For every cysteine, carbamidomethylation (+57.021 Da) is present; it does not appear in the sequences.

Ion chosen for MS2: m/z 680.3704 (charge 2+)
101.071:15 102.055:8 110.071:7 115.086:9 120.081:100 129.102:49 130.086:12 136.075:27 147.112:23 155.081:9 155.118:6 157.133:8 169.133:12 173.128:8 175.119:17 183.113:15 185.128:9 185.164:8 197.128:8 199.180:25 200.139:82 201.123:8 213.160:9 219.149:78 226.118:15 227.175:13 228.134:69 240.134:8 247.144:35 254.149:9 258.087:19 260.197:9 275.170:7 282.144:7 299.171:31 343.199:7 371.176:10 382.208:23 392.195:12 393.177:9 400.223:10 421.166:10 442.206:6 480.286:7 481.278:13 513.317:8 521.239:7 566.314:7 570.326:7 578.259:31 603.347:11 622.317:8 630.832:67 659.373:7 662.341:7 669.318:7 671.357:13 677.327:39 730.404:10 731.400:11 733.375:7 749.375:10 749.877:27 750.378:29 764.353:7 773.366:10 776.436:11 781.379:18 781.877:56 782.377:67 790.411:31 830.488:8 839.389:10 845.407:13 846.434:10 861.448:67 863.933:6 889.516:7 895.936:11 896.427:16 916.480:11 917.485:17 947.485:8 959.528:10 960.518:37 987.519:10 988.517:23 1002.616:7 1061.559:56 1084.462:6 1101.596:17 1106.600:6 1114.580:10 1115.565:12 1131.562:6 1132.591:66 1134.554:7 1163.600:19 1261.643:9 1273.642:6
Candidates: {"NLATVAIVGENMK": "firm"}
Calculated monoisotopic mass: 1358.7228 Da | Precursor mass error: +2.5 ppm | Intensity explained: 38% | Bonds covered: 10 of 12 | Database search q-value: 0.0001 | Neutral mass: 1358.726 Da | Stretches of unproven order: N1-L2, N11-M12
Fragment matches: 102.055 (imm. E) | 129.102 (y1-H2O) | 130.086 (y1-NH3) | 147.112 (y1) | 200.139 (a2) | 228.134 (b2) | 282.144 (b3-NH3) | 299.171 (b3) | 343.199 (int(ATVA)) | 382.208 (b4-H2O) | 392.195 (y3) | 481.278 (b5-H2O) | 521.239 (y4) | 570.326 (b6) | 578.259 (y5) | 671.357 (p-H2O 2+) | 677.327 (y6) | 790.411 (y7) | 861.448 (y8) | 960.518 (y9) | 1061.559 (y10) | 1114.580 (y11-H2O) | 1115.565 (y11-NH3) | 1132.591 (y11)

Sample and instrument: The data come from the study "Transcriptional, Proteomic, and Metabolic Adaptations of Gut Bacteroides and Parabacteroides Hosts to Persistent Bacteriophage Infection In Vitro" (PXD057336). enzyme=trypsin. Instrument = Orbitrap Exploris 480; fragmentation = HCD.